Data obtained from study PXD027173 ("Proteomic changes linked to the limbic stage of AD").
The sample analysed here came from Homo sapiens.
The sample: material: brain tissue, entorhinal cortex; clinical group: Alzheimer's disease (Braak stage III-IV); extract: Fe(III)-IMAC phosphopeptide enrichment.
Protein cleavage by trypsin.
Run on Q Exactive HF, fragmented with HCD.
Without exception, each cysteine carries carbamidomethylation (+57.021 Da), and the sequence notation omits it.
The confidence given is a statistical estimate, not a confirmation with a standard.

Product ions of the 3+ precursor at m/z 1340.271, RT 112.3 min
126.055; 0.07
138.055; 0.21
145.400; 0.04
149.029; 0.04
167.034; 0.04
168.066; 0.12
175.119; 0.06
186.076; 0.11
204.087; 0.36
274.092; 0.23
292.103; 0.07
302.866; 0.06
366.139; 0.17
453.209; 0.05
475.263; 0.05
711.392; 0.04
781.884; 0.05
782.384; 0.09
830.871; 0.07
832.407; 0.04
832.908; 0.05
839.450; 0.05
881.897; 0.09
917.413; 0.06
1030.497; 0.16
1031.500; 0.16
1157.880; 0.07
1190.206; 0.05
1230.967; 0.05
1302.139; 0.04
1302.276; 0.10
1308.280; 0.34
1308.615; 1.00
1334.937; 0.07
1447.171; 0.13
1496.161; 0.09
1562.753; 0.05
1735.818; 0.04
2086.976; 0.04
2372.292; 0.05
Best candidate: [Gln->pyro-Glu]-QAAAQPHTEIPEGTTAEEAGIGDTPS[Phospho]LEDEAAGHVTQAR
Match confidence: toss-up
Measured neutral mass: 4017.791 Da
What each peak is:
b10+ isotope	1031.500
b10+	1030.497
y15-H3PO4++ isotope	782.384
y15++	830.871
b9+	917.413
y1+	175.119
y4+	475.263
y15-H3PO4++	781.884
y16-H3PO4++ isotope	832.908
y15-H3PO4+	1562.753
y8+	839.450
b5+	453.209
y16-H3PO4++	832.407
y6+	711.392